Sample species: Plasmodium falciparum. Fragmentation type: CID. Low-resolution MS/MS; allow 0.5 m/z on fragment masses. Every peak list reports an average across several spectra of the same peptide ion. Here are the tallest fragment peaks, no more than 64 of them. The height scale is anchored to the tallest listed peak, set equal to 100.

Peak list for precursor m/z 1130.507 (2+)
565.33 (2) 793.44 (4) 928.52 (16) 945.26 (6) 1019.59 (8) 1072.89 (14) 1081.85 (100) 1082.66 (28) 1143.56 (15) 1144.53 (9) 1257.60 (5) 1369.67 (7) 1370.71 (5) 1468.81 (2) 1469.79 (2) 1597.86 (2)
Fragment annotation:
y4	565.33
y7 +PHE	928.52
y9 +SQ	1143.56
y11 +LI	1369.67
y15(2+)	945.26
b7-H3PO4	793.44
b9-H3PO4	1019.59
b14-H3PO4	1597.86
precursor-H3PO4(2+)	1081.85
y9+i	1144.53
y11+i	1370.71
Sequence: FGS(+79.97)YEQVLISQPHEFNER
How sure: good
Elemental formula: C98H143N26O34P; Calculated mass: 2258.9998 Da; Intensity explained: 77%; Cleavages seen: 5 of 17